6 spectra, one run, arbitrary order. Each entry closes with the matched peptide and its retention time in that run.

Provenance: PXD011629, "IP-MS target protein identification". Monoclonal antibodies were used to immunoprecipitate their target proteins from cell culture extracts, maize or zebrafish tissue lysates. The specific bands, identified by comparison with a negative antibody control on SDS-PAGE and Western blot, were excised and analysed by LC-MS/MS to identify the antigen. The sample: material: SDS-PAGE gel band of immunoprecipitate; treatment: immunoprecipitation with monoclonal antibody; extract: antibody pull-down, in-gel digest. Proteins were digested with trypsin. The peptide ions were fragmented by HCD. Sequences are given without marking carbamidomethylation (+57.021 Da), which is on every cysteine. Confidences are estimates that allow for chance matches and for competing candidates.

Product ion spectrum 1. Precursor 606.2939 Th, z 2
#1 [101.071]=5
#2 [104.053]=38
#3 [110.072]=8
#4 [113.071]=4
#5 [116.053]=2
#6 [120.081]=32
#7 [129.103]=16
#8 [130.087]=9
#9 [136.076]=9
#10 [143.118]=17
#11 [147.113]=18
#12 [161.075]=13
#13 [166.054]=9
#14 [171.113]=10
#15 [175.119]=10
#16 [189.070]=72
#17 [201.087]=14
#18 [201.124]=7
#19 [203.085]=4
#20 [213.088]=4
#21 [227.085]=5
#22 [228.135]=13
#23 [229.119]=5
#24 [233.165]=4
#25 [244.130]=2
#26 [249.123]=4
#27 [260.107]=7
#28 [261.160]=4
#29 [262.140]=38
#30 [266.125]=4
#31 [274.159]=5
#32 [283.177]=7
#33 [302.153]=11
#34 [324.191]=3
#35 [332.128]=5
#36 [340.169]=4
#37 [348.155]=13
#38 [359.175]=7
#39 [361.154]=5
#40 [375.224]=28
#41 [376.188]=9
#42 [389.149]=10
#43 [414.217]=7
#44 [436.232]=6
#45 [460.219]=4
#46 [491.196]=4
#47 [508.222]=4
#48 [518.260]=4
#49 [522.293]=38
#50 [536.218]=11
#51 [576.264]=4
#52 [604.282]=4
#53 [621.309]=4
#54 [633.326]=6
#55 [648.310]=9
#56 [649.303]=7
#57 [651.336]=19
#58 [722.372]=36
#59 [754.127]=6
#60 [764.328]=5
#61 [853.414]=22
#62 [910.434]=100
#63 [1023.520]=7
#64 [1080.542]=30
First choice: MGIGMAEFLDK, probability 0.99
Assigned peaks:
  104.05 imm(M)
  120.08 imm(F)
  129.10 y1-H2O
  130.09 y1-NH3
  143.12 int. GI-CO
  147.11 y1
  161.08 a2
  171.11 int. GI
  189.07 b2
  201.09 int. AE
  201.12 int. LD-CO
  203.09 int. MA
  228.14 int. GIG
  229.12 int. LD
  233.17 int. FL-CO
  244.13 y2-H2O
  260.11 int. GMA
  261.16 int. FL
  262.14 y2
  274.16 a3
  302.15 b3
  332.13 int. MAE
  348.16 int. AEF
  359.18 b4
  375.22 y3
  376.19 int. FLD
  389.15 int. GMAE
  522.29 y4
  633.33 y5-H2O
  651.34 y5
  722.37 y6
  853.41 y7
  910.43 y8
  1023.52 y9
  1080.54 y10
tR = 52.1 min

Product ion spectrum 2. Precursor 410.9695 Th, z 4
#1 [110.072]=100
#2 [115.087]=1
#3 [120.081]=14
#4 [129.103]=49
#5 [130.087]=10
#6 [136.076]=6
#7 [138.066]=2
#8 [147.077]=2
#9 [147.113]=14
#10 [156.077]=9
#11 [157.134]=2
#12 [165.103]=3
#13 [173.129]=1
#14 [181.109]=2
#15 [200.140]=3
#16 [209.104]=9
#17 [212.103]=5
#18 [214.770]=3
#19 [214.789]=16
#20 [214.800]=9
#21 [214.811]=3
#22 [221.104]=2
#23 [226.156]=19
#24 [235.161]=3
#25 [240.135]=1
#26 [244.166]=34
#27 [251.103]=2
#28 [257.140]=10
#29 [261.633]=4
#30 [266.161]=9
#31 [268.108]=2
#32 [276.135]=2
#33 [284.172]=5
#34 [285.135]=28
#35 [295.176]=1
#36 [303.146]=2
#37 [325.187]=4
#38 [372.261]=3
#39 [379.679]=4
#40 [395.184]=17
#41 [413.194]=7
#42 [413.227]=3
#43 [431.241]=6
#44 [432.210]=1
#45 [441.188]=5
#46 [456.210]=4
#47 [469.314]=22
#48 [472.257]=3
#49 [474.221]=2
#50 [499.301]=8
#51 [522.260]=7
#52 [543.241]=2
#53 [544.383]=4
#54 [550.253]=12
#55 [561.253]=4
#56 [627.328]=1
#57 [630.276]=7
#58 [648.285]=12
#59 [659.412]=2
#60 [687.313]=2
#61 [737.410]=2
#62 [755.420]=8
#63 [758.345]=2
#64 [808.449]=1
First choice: HFQHHAKPNIFHK, probability 0.99
Assigned peaks:
  110.07 imm(H)
  120.08 imm(F)
  129.10 y1-H2O
  130.09 y1-NH3
  147.11 y1
  181.11 int. HA-CO
  200.14 int. AK
  209.10 int. HA
  212.10 int. PN
  226.16 int. KP
  257.14 a2
  266.16 y2-H2O
  276.14 int. FQ
  284.17 y2
  285.14 b2
  295.18 y7³⁺
  325.19 int. PNI
  379.68 b6²⁺
  395.18 b3-H2O
  413.19 b3
  413.23 y3-H2O
  431.24 y3
  472.26 int. PNIF
  474.22 int. QHHA
  522.26 a4
  550.25 b4
  687.31 b5
  755.42 y6
  758.35 b6
Probable co-eluting peptide: SSKEESLPKPK, 3+, precursor 410.56. Ions: y2 244.17, y3 372.26, b4 432.21, y4 469.31, b5 561.25, b6 648.29
tR = 24.5 min

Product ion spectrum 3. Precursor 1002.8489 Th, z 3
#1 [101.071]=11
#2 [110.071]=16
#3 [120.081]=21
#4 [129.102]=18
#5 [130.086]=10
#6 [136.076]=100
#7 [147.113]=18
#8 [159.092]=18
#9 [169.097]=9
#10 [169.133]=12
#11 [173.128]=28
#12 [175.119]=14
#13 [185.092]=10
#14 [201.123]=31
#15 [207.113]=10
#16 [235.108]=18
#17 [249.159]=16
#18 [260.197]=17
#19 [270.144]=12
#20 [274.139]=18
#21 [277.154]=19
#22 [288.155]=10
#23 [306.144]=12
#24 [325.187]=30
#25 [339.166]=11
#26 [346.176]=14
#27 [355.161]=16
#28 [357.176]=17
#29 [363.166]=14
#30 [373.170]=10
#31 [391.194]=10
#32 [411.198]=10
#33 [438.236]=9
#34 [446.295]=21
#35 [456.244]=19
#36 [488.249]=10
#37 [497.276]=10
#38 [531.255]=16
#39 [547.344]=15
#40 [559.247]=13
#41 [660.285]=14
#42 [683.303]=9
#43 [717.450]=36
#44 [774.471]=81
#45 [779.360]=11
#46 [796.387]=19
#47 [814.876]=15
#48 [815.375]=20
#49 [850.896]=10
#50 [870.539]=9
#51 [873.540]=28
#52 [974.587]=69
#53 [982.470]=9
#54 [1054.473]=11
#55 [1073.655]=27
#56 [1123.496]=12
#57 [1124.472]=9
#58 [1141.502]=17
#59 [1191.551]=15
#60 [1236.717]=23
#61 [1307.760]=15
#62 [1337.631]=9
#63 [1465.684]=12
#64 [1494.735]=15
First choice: YLYENLEESPVQYAAYVTVGGITSVIK, probability 0.99
Assigned peaks:
  101.07 imm(Q)
  129.10 y1-H2O
  130.09 y1-NH3
  136.08 imm(Y)
  147.11 y1
  173.13 int. VT-CO
  185.09 int. SP
  201.12 int. VT
  207.11 int. YA-CO
  235.11 int. YA
  249.16 a2
  260.20 y2
  270.14 int. TSV-H2O
  277.15 b2
  288.16 int. TSV
  306.14 int. YAA
  325.19 int. PVQ
  339.17 int. ENL-H2O
  357.18 int. ENL
  363.17 int. QYA
  391.19 int. VQY
  446.30 y4
  488.25 int. PVQY
  547.34 y5
  683.30 b5
  717.45 y7
  774.47 y8
  779.36 b6-NH3
  796.39 b6
  873.54 y9
  974.59 y10
  1054.47 b8
  1073.66 y11
  1123.50 b9-H2O
  1124.47 b9-NH3
  1141.50 b9
  1236.72 y12
  1307.76 y13
  1337.63 b11
  1465.68 b12
tR = 67.1 min

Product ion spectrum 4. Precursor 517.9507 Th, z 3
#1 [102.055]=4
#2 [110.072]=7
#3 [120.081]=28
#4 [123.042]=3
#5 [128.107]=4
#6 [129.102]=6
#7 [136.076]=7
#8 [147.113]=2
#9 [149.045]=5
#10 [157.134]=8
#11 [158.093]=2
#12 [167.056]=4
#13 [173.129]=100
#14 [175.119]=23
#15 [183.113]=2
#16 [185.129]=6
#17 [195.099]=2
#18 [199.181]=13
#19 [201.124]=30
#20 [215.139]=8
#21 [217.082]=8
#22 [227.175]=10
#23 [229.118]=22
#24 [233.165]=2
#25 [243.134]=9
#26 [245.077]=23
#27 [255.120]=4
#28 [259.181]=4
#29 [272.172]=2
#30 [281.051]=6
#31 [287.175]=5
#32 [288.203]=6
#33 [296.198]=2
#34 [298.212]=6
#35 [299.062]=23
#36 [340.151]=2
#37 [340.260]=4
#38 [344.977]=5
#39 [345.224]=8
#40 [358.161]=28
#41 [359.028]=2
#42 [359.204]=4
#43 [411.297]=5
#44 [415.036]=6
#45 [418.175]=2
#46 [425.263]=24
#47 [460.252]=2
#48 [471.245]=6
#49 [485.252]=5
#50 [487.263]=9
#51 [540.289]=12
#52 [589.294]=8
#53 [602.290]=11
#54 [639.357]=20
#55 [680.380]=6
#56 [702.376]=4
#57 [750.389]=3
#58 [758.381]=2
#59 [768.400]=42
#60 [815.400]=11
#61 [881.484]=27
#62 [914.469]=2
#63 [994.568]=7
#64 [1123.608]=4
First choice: SLLDELLEVDHIR, probability 0.99
Assigned peaks:
  102.06 imm(E)
  110.07 imm(H)
  158.09 y1-NH3
  173.13 a2
  175.12 y1
  183.11 b2-H2O
  199.18 int. LL-CO
  201.12 b2
  215.14 int. EL-CO
  217.08 int. DE-CO
  227.18 int. LL
  229.12 int. LD
  243.13 int. EL
  245.08 int. DE
  288.20 y2
  296.20 b3-H2O
  340.15 int. LDE-H2O
  358.16 int. LDE
  425.26 y3
  471.25 int. LLDE
  540.29 y4
  639.36 y5
  750.39 y6-H2O
  768.40 y6
  881.48 y7
  994.57 y8
  1123.61 y9
tR = 61.4 min

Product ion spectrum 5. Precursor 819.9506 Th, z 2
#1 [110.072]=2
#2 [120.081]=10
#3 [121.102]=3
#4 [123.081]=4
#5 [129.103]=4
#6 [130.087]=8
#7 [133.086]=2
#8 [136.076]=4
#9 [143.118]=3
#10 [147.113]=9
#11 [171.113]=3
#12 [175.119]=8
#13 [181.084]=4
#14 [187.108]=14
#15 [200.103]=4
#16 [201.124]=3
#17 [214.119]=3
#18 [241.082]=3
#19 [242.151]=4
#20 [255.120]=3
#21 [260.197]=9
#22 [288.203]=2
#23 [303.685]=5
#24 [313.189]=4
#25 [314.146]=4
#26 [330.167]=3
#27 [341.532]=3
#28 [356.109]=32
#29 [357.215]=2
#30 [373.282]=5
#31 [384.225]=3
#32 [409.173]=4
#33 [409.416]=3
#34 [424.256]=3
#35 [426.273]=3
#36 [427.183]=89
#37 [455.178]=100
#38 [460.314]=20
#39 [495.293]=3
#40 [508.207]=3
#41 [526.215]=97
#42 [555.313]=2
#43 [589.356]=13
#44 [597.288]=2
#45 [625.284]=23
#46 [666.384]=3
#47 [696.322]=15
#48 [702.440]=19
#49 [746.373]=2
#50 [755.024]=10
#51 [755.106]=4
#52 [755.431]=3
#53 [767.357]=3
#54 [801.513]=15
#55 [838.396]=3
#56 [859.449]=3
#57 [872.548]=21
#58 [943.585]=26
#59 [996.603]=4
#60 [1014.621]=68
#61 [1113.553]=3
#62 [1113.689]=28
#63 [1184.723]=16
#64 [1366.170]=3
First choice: (pyro)-QEDVAVAAAVLESLLK, probability 0.99
Assigned peaks:
  129.10 y1-H2O
  130.09 y1-NH3
  143.12 int. VA-CO
  147.11 y1
  171.11 int. VA
  201.12 int. SL
  214.12 int. AAA
  241.08 b2
  242.15 int. AVA
  260.20 y2
  313.19 int. AVAA
  330.17 int. LES
  356.11 b3
  373.28 y3
  427.18 a4
  455.18 b4
  460.31 y4
  508.21 b5-H2O
  526.22 b5
  589.36 y5
  597.29 a6
  625.28 b6
  696.32 b7
  702.44 y6
  755.43 y15-H2O²⁺
  767.36 b8
  801.51 y7
  838.40 b9
  872.55 y8
  943.59 y9
  996.60 y10-H2O
  1014.62 y10
  1113.69 y11
  1184.72 y12
tR = 69.3 min

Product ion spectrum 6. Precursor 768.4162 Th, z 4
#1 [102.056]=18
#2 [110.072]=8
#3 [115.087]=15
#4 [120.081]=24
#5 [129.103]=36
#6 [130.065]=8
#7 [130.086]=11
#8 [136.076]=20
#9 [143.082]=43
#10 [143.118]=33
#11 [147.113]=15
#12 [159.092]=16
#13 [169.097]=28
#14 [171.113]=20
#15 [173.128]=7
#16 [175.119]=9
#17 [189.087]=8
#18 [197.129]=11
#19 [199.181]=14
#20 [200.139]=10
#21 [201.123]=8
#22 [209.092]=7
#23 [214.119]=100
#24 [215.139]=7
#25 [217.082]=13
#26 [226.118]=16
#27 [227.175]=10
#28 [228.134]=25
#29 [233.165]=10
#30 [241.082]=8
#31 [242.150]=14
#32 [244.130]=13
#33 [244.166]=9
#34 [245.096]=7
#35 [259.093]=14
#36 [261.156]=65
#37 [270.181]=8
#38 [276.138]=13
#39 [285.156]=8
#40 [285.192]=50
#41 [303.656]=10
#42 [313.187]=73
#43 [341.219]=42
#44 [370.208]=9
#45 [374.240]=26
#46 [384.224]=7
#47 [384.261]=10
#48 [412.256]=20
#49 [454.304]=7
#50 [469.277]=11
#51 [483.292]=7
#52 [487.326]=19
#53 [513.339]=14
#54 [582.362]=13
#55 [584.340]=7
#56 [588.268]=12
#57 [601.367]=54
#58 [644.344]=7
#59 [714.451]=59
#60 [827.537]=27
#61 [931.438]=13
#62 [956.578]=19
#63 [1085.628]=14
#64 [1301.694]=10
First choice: AAAVVGINSETIM(ox)KPASISEEELLNLINK, probability 0.99
Assigned peaks:
  102.06 imm(E)
  115.09 a2
  129.10 y1-H2O
  130.09 y1-NH3
  143.08 b2
  143.12 int. AV-CO
  147.11 y1
  169.10 int. PA
  171.11 int. AV
  173.13 int. SI-CO
  189.09 int. SE-CO
  197.13 int. TI-H2O
  199.18 int. LL-CO
  200.14 int. IN-CO
  201.12 int. SI
  214.12 b3
  215.14 int. TI
  217.08 int. SE
  227.18 int. LL
  228.13 int. IN
  241.08 int. EE-H2O
  242.15 int. AAV
  244.13 y2-NH3
  244.17 y4²⁺
  259.09 int. EE
  261.16 y2
  270.18 int. AVV
  276.14 int. M(ox)K
  285.16 int. GIN
  285.19 a4
  313.19 b4
  341.22 int. LLN
  374.24 y3
  384.22 int. VGIN
  384.26 a5
  412.26 b5
  454.30 int. LLNL
  469.28 b6
  487.33 y4
  582.36 b7
  584.34 y5-NH3
  601.37 y5
  714.45 y6
  827.54 y7
  956.58 y8
  1085.63 y9
  1301.69 y11
tR = 58.5 min